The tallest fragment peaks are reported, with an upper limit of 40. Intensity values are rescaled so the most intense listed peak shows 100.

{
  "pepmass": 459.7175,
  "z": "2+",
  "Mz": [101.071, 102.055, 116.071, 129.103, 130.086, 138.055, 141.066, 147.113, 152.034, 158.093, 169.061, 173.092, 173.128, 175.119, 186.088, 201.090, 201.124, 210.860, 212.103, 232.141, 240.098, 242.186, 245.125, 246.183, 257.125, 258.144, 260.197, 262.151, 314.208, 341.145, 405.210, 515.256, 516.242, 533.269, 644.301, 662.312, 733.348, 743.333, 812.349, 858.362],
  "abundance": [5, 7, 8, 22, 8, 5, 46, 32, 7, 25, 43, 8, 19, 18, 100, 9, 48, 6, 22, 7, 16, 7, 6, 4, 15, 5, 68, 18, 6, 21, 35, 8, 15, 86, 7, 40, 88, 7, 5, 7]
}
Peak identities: Imm-Q 101.071, Imm-E 102.055, a2+ 158.093, b2-NH3+ 169.061, y1+ 175.119, b2+ 186.088, b3-NH3+ 240.098, y2-NH3+ 245.125, b3+ 257.125, y2+ 262.151, y3+ 405.210, y4-H2O+ 515.256, y4-NH3+ 516.242, y4+ 533.269, y5-H2O+ 644.301, y5+ 662.312, y6+ 733.348
Peptide call: ANAEQE(+14.02)SR
ID confidence: 0.90
Precursor mass error: +0.2 ppm; Share of listed intensity explained: 58%; Bond coverage: 6 of 7; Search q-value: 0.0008; Source protein: Iron-sulfur cluster assembly protein SufD (sufD, O32165); Species: Bacillus subtilis; Measured neutral mass: 917.420 Da; Order not shown by the fragments: A1-N2

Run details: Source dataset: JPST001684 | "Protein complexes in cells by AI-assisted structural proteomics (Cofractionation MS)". Material from Bacillus subtilis subsp. subtilis str. 168 was analysed. Conditions of this sample: strain: 168. The proteins underwent trypsin digestion. Source instrument: Q Exactive.